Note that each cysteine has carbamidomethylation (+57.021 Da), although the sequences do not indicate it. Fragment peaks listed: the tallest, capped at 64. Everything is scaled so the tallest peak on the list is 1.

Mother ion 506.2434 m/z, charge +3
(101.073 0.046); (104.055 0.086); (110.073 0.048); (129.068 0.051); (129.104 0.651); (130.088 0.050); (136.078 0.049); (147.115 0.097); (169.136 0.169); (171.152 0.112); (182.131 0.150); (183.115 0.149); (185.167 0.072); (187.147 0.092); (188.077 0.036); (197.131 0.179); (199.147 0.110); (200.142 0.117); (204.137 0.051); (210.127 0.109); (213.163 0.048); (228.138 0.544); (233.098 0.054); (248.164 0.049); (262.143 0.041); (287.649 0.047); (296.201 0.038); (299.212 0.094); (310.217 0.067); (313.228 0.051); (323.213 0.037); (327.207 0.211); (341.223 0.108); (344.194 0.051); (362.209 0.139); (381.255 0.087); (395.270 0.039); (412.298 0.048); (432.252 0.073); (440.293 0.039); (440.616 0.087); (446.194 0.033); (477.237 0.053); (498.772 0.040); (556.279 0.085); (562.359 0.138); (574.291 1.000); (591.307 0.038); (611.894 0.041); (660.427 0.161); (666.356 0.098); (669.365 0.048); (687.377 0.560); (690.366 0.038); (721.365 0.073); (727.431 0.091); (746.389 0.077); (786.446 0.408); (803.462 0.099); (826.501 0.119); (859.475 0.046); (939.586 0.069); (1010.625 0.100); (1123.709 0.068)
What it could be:
1. MEMEHINENTIR: high
Modifications: none; Monoisotopic mass: 1515.6810 Da; Error: +18.0 ppm; Backbone bonds with an ion: 3 of 11
Peak annotations:
(101.073 0.046) ?; (104.055 0.086) imm(M); (110.073 0.048) imm(H); (129.068 0.051) ?; (129.104 0.651) ?; (130.088 0.050) ?; (136.078 0.049) ?; (147.115 0.097) ?; (169.136 0.169) ?; (171.152 0.112) ?; (182.131 0.150) ?; (183.115 0.149) ?; (185.167 0.072) ?; (187.147 0.092) ?; (188.077 0.036) ?; (197.131 0.179) ?; (199.147 0.110) ?; (200.142 0.117) ?; (204.137 0.051) ?; (210.127 0.109) ?; (213.163 0.048) ?; (228.138 0.544) ?; (233.098 0.054) a2; (248.164 0.049) ?; (262.143 0.041) ?; (287.649 0.047) ?; (296.201 0.038) ?; (299.212 0.094) ?; (310.217 0.067) ?; (313.228 0.051) ?; (323.213 0.037) ?; (327.207 0.211) ?; (341.223 0.108) ?; (344.194 0.051) ?; (362.209 0.139) ?; (381.255 0.087) ?; (395.270 0.039) ?; (412.298 0.048) ?; (432.252 0.073) ?; (440.293 0.039) ?; (440.616 0.087) ?; (446.194 0.033) ?; (477.237 0.053) ?; (498.772 0.040) y8++; (556.279 0.085) ?; (562.359 0.138) ?; (574.291 1.000) ?; (591.307 0.038) ?; (611.894 0.041) ?; (660.427 0.161) ?; (666.356 0.098) ?; (669.365 0.048) ?; (687.377 0.560) ?; (690.366 0.038) ?; (721.365 0.073) ?; (727.431 0.091) ?; (746.389 0.077) y6; (786.446 0.408) ?; (803.462 0.099) ?; (826.501 0.119) ?; (859.475 0.046) y7; (939.586 0.069) ?; (1010.625 0.100) ?; (1123.709 0.068) ?

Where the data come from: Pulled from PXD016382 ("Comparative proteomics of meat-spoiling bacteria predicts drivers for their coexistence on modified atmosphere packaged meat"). Conditions of this sample: material: bacterial cells; medium: meat simulation medium; time: exponential growth phase. Proteolysis: trypsin. Acquired on Q Exactive HF-X with HCD.